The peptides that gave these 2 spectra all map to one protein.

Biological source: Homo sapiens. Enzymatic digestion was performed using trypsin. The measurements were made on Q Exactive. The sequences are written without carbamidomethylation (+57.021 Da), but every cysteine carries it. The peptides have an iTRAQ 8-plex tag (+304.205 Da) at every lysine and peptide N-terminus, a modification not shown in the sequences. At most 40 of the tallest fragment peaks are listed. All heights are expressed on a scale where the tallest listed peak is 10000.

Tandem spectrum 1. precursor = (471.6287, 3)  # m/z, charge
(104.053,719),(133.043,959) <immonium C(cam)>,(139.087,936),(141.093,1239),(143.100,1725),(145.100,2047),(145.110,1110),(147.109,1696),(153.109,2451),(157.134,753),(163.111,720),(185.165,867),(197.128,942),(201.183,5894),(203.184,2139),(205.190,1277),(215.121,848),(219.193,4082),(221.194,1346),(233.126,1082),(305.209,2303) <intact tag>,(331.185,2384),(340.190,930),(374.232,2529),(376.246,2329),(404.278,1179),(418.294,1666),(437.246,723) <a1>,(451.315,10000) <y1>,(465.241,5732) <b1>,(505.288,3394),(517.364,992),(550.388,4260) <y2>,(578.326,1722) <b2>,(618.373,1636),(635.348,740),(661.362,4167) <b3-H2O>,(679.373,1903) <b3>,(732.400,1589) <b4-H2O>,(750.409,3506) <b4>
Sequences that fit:
1. CLTAIVK (0.99)

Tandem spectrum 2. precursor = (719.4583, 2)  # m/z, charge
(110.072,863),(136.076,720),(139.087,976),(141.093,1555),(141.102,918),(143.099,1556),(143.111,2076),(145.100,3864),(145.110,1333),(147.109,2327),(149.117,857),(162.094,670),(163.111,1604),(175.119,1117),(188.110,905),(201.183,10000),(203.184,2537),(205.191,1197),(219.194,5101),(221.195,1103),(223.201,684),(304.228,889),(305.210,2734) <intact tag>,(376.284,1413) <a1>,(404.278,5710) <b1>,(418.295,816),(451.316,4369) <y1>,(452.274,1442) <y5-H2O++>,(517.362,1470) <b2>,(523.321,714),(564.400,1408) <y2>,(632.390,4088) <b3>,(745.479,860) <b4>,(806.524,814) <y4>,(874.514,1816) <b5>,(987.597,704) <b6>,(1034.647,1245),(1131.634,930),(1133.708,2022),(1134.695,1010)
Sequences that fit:
1. VLDLELK (0.99)

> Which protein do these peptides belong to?
Annexin A1 (ANXA1, P04083).

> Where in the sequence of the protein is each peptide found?
VLDLELK (251-257), CLTAIVK (263-269).

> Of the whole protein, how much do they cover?
14 of the 346 residues, or 4%.